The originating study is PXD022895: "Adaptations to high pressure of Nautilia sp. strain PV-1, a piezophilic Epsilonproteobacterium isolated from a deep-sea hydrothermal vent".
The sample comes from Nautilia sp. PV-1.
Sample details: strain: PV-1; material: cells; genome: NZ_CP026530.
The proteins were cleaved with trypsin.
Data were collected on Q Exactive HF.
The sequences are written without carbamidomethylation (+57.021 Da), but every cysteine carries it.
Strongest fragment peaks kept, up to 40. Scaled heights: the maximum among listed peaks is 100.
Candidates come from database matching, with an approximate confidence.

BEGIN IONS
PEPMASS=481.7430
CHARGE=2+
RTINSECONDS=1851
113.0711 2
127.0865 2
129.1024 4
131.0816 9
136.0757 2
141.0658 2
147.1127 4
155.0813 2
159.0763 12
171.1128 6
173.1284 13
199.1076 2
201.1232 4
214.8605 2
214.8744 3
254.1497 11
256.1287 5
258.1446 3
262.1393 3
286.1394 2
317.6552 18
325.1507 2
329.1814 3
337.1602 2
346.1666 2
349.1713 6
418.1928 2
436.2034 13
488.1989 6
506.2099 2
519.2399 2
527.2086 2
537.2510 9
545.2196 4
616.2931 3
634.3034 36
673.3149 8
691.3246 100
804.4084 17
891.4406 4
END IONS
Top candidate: ASIGPTSSDK, probability 99%
Modifications: none; Formula: C39H67N11O17; Error: -0.2 ppm; Backbone bonds with an ion: 9 of 9; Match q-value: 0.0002; Protein match: Flagellin (NAMH_1611, B9L6L0); Position in protein: 159-168; Order not shown by the fragments: none
Fragment annotation: y7 at 691.32, y6 at 634.30, y6^2 at 317.66, y8 at 804.41, y4 at 436.20, internal-SI-CO at 173.13, b2 at 159.08, b3-H2O at 254.15, y5 at 537.25, a2 at 131.08, y7-H2O at 673.31, internal-IG at 171.11, y3 at 349.17, internal-PTSSD at 488.20, internal-GPT at 256.13, y1 at 147.11, y9 at 891.44, y1-H2O at 129.10, internal-SI at 201.12, y2 at 262.14, internal-SIG at 258.14, b4 at 329.18, y6-H2O at 616.29, internal-GP-CO at 127.09, internal-PT at 199.11, b2-H2O at 141.07, y5-H2O at 519.24, y7^2 at 346.17, internal-GP at 155.08, internal-PTS at 286.14, y4-H2O at 418.19, y7-H2O^2 at 337.16